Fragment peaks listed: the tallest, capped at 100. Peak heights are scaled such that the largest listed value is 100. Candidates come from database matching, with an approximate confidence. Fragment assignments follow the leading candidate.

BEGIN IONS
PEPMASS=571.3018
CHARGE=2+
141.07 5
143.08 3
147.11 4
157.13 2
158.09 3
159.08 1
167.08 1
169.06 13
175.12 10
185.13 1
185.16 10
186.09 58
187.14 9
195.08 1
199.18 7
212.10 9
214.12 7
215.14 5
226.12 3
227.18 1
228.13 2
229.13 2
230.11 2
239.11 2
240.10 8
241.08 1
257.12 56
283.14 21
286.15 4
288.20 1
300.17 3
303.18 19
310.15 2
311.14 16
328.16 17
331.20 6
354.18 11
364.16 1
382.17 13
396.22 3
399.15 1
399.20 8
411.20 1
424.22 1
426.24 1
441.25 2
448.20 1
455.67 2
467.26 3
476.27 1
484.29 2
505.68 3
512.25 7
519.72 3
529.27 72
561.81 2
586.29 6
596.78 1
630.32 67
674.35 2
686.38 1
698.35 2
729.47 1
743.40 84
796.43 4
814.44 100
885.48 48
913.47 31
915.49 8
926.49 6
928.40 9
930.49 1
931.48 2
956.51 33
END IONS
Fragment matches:
143.08 → internal AA
157.13 → internal AL-CO
158.09 → a2
169.06 → b2-NH3
175.12 → y1
185.13 → internal AL
186.09 → b2
187.14 → internal LT-CO
214.12 → internal AAA
215.14 → internal LT
229.13 → a3
239.11 → b3-H2O
240.10 → b3-NH3
257.12 → b3
286.15 → y2-NH3
300.17 → a4
303.18 → y2
310.15 → b4-H2O
311.14 → b4-NH3
328.16 → b4
382.17 → b5-NH3
399.20 → b5
512.25 → y4-NH3
529.27 → y4
630.32 → y5
743.40 → y6
796.43 → y7-H2O
814.44 → y7
885.48 → y8
956.51 → y9
Proposed peptides:
1) ANAAALTPEQR (confidence 99%)
Modified residues: none; Calculated monoisotopic mass: 1140.5887 Da; Intensity explained: 78%; Order taken from the database: A1-N2, P8-E9

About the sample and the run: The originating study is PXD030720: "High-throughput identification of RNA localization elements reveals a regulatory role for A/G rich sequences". Origin (species): Mus musculus. Recorded for this sample: material: RNA pull-down eluate from differentiated neuronal cell lysate; extract: desthiobiotinylated RNA affinity purification. Enzyme used for proteolysis: trypsin. Acquired on Q Exactive HF. Note that fragments of known charge are reported as if singly charged.